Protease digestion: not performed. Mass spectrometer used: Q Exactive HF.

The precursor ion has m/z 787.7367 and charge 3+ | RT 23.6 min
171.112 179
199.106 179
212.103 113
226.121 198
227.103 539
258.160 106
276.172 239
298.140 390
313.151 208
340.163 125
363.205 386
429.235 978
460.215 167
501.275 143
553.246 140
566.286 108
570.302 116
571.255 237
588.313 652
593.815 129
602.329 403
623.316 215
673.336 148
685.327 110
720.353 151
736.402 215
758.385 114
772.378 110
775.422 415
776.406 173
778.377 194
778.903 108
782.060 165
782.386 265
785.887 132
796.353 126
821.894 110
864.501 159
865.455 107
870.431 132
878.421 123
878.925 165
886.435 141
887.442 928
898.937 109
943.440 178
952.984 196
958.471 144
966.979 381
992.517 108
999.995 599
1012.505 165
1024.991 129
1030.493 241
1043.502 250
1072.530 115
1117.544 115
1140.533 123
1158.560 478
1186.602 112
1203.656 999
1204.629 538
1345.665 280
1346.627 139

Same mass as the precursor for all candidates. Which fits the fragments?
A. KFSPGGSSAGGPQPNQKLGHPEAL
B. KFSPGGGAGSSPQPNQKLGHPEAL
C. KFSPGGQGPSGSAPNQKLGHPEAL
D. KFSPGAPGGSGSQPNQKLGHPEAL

Candidate D, KFSPGAPGGSGSQPNQKLGHPEAL.

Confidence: near certain
Marked peaks: y(4) (429.235) | y(5) +H (566.286) | y(6) +G (623.316) | y(7) +L (736.402) | y(8) +K (864.501) | y(9) +Q (992.517) | y(11) +PN (1203.656) | y(11)++ (602.329) | y(18)++ (887.442) | y(21)++ +PGA (999.995) | y(22)++ +S (1043.502) | b(2) +KF (276.172) | b(3) +S (363.205) | b(6) +PGA (588.313) | b(10) (886.435) | b(11) +G (943.440) | b(12) +S (1030.493) | b(13) +Q (1158.560) | b(15)++ +PN (685.327) | b(20)++ (966.979) | y(11)-NH3 (1186.602) | y(11)-NH3++ (593.815) | y(18)-H2O++ (878.421) | y(18)-NH3++ (878.925) | b(2)-H2O (258.160) | b(6)-H2O (570.302) | b(9)-NH3 (782.386) | b(12)-H2O (1012.505) | b(13)-H2O (1140.533) | b(13)-NH3++ (571.255) | b(20)-NH3++ (958.471) | precursor-NH3+++ (782.060) | internal LG (171.112) | internal PE-CO (199.106) | internal PN (212.103) | internal QP (226.121) | internal PE (227.103) | internal PEA (298.140) | internal SQP (313.151) | internal QPN (340.163)